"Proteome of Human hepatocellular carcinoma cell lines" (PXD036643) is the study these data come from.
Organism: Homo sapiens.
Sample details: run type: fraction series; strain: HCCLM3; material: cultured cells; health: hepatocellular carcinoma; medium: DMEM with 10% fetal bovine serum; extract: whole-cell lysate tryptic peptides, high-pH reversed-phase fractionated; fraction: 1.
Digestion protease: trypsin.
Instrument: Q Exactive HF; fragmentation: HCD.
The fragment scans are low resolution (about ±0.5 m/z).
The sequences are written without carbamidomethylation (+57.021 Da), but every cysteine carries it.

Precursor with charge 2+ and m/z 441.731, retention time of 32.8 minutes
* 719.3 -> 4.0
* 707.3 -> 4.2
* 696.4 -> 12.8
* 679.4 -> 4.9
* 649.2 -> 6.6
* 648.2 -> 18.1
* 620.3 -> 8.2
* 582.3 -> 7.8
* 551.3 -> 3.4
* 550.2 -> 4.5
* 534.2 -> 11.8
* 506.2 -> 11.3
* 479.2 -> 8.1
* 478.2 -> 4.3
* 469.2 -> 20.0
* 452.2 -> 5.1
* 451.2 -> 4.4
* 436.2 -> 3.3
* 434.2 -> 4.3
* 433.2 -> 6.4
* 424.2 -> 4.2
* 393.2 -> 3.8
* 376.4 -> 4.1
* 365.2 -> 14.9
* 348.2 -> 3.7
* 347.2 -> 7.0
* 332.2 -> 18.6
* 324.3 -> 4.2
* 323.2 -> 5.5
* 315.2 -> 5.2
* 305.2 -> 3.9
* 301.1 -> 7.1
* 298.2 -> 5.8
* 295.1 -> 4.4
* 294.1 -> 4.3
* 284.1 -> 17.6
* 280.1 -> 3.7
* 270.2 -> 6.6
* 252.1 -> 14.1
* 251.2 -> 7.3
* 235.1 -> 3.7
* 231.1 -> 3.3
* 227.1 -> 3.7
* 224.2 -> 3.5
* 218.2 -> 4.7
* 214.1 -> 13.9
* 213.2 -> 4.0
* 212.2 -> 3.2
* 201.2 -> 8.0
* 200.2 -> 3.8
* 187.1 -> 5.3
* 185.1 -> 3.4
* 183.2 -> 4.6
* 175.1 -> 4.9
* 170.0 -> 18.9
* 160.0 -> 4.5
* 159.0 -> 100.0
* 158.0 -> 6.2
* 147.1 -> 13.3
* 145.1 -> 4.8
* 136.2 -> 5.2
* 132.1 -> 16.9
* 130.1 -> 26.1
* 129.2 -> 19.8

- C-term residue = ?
  That is lysine (K).

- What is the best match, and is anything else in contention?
  WNLHQGK - confident, 99%

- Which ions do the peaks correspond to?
  - 129.2: y1-H2O
- 130.1: y1-NH3
- 147.1: y1
- 187.1: y2-NH3
- 284.1: b2-NH3
- 301.1: b2
- 315.2: y3-NH3
- 332.2: y3
- 452.2: y4-NH3
- 469.2: y4
- 534.2: b4-NH3
- 551.3: b4
- 582.3: y5
- 696.4: y6
- 719.3: b6-NH3

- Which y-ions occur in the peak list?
  y1, y3, y4, y5 and y6.

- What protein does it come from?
  Microtubule cross-linking factor 2 (MTCL2, O94964), residues 1461 to 1467.

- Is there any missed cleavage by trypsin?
  None were missed.